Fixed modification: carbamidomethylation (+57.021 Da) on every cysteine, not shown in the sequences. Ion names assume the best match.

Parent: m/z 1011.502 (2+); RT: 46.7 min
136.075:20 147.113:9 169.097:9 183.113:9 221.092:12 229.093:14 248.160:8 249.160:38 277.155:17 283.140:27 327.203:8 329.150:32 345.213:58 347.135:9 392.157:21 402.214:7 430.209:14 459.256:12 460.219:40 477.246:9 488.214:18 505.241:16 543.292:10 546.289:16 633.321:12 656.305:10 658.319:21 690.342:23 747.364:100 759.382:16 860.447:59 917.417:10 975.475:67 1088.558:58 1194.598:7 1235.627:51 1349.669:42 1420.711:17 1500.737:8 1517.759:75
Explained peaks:
136.075	Imm-Y
147.113	y1
169.097	PA internal
221.092	YG internal
229.093	GGN internal
248.160	y2
249.160	a2
277.155	b2
283.140	NPA internal
327.203	y3-H2O
345.213	y3
392.157	YGGN internal
430.209	PANF internal
459.256	y4
477.246	a5
488.214	b5-NH3
505.241	b5
543.292	PANFL internal
546.289	y5
633.321	y6
656.305	b7-NH3
658.319	PANFLD internal
690.342	y7
747.364	y8
759.382	y15 2+
860.447	y9
917.417	b9-NH3
975.475	y10
1088.558	y11
1235.627	y12
1349.669	y13
1420.711	y14
1500.737	y15-NH3
1517.759	y15
Ranked matches:
  LYGGNPANFLDIGGSSNPTK | 99%
Modifications: none | Monoisotopic mass: 2020.9854 Da | Matched intensity: 90% | Cleavages seen: 16 of 19 | From protein: Succinate--CoA ligase [ADP-forming] subunit beta (sucC, A0A1P8JJ18) | Precursor neutral mass: 2020.989 Da

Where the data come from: Organism(s): Prevotella intermedia ATCC 25611 = DSM 20706. Conditions of this sample: strain: ATCC 25611. Digestion: trypsin. Which instrument? Orbitrap Fusion Lumos.